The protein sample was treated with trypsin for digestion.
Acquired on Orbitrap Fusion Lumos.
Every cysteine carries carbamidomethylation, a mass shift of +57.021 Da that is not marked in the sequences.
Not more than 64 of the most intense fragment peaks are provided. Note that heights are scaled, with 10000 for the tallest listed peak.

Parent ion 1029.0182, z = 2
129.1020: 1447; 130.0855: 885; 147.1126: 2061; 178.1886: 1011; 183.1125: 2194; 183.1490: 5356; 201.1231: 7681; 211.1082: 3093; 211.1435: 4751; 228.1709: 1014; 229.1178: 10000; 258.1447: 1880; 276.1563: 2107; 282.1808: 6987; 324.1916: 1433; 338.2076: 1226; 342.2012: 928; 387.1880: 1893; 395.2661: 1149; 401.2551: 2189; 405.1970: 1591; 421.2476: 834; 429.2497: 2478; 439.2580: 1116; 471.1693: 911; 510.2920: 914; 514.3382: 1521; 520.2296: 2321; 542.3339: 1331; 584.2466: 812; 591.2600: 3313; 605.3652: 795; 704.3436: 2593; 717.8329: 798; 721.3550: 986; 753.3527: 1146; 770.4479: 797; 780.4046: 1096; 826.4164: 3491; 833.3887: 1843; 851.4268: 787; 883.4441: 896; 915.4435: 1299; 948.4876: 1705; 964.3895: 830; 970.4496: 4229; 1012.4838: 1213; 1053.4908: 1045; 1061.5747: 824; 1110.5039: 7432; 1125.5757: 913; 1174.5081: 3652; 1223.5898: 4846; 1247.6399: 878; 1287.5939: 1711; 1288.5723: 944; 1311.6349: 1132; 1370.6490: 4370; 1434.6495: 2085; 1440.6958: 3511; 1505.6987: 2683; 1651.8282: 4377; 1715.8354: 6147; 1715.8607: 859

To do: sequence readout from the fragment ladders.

With m/z 1029.0182 and charge 2+, the precursor has a neutral mass of 2056.022 Da.

In the y series, reading runs from the C-terminus and begins at water plus a proton (19.018):
y1 147.1126: +128.0948 = K
y2 276.1563: +129.0437 = E
y3 405.1970: +129.0407 = E
y4 520.2296: +115.0326 = D
y5 591.2600: +71.0304 = A
y6 704.3436: +113.0836 = L/I
y7 833.3887: +129.0451 = E
y8 970.4496: +137.0609 = H
y10 1174.5081: +204.0585 = a gap that could be G + M(+15.99)
y11 1287.5939: +113.0858 = L/I
y12 1434.6495: +147.0556 = F
y13 1505.6987: +71.0492 = A
y15 1715.8354: +210.1367 = a gap that could be L/I + P
Gap between the last y ion and the whole peptide (MH+): 341.19 = an unread stretch

From a start of one proton (1.007), the b ions read from the N-terminal end:
b2 229.1178: +228.1105 = a gap that could be D + L/I, or E + V, or M + P
b3 342.2012: +113.0834 = L/I
b4 439.2580: +97.0568 = P
b ion 770.4479: +331.1899 = an unread stretch

Between the cleavages of b 439.2580 and y 1505.6987, by the precursor mass: 113.08 = L/I

Combined: (228.1105 Da)LPLAFL(204.0585 Da)HELADEEK. These steps give only the mass of each gap. L = Leu or Ile.

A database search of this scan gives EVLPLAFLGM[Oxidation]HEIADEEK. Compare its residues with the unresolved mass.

EV weighs 228.111, for the gap of 228.1105.
GM[Oxidation] weighs 204.057, for the gap of 204.0585.
The peptide's calculated mass is 2056.019 Da.

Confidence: 99%
Ion assignments: 129.10 y1-H2O; 130.09 y1-NH3; 147.11 y1; 183.15 internal LP-CO; 201.12 a2; 211.11 b2-H2O; 211.14 internal LP; 229.12 b2; 258.14 y2-H2O; 276.16 y2; 282.18 internal PLA; 324.19 b3-H2O; 342.20 b3; 387.19 y3-H2O; 395.27 internal LPLA; 405.20 y3; 421.25 b4-H2O; 429.25 internal PLAF; 439.26 b4; 471.17 internal GM[Oxidation]HE; 520.23 y4; 542.33 internal PLAFL; 591.26 y5; 605.37 b6-H2O; 704.34 y6; 717.83 y12²⁺; 721.36 y13-CH4SO²⁺; 753.35 y13²⁺; 770.45 b7; 833.39 y7; 970.45 y8; 1053.49 y9-CH4SO; 1110.50 y10-CH4SO; 1174.51 y10; 1223.59 y11-CH4SO; 1287.59 y11; 1434.65 y12; 1505.70 y13; 1651.83 y15-CH4SO; 1715.84 y15